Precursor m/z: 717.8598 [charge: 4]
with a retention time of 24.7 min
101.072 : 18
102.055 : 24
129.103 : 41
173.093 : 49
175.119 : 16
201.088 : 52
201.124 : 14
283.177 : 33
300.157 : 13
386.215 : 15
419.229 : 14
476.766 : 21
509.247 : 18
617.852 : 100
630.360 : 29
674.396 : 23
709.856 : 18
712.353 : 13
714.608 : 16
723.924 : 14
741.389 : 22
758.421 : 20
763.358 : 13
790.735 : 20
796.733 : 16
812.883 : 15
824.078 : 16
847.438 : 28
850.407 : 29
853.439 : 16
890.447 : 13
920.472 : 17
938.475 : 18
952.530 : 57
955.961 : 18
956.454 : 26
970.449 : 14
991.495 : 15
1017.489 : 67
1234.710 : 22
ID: GKGVSFMENAVGWHGAAPNAEQGQQGLK
ID confidence: toss-up
Lower-ranked matches: nothing close
Precursor neutral mass: 2867.410 Da
Labelled peaks:
ion	m/z
y6	630.360
y7	758.421
b17++	850.407
b19++	955.961
y1-H2O	129.103
y7-NH3	741.389
imm(Q)	101.072
imm(E)	102.055

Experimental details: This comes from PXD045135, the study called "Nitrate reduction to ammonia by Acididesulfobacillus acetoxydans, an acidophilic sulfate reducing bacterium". Species of origin: Acididesulfobacillus acetoxydans. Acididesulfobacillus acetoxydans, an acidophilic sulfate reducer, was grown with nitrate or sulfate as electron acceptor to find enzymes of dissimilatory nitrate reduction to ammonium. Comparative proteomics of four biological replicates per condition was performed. Conditions of this sample: strain: DSM 29876; material: cells; medium: anoxic basal medium with glycerol and yeast extract; time: mid-exponential phase; treatment: nitrate as electron acceptor (20 mM nitrate). Digest: trypsin. Instrument: Orbitrap Exploris 480, HCD.